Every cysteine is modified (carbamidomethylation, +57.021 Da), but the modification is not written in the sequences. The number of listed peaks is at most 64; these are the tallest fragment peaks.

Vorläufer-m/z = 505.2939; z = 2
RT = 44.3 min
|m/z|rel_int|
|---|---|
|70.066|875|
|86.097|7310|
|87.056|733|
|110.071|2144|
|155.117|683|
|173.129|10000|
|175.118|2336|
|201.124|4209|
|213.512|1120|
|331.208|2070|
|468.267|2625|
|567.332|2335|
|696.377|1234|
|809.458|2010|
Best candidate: SLLEVHGVR (high, 99%)
Cleavages seen: 6 of 8 | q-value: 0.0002 | Protein: UDP-N-acetylglucosamine 1-carboxyvinyltransferase (murA, A0ACD4B1I0) | Residues: 72-80
Fragment annotation: 86.097 is L/I immonium, 110.071 is H immonium, 173.129 is a2, 175.118 is y1, 201.124 is b2, 331.208 is y3, 468.267 is y4, 567.332 is y5, 696.377 is y6, 809.458 is y7

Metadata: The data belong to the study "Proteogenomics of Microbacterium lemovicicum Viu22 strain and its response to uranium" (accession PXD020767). Species: Microbacterium sp. LEw-1055. Proteins separated by SDS-PAGE, bands sliced and digested with trypsin; peptides analysed by nanoLC-MS/MS on a Q Exactive HF with a 180-min gradient. Sample details: strain: Viu22. enzyme=trypsin. Measurements were performed with Q Exactive HF as the instrument.